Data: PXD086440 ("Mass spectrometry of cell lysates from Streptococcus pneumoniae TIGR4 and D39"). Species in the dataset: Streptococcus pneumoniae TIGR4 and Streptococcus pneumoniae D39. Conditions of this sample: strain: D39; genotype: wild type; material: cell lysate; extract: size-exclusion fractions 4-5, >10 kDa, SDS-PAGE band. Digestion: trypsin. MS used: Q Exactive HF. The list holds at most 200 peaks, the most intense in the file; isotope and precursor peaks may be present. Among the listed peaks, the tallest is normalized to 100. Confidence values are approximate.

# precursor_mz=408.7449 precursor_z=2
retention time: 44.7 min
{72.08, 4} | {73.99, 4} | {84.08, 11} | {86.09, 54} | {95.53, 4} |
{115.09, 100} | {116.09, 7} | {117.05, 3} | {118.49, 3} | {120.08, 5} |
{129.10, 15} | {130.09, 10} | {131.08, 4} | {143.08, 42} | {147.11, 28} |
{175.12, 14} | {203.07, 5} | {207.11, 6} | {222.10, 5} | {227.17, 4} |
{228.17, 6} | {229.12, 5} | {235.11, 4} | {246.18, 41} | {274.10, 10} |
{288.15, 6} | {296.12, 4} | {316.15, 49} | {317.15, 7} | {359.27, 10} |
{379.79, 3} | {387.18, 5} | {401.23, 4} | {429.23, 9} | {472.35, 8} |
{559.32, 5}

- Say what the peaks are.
  147.11 y1, 246.18 y2, 359.27 y3, 472.35 y4, 143.08 b2, 129.10 y1-H2O, 130.09 y1-NH3, 115.09 a2, 227.17 internal LI, 229.12 internal DL, 274.10 internal ASD, 316.15 internal SDL, 429.23 internal SDLI, 72.08 imm. V, 84.08 imm. K-NH3, 116.09 a2 isotope, 317.15 internal SDL isotope

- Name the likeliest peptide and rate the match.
  AASDLIVK
Certainty: 98%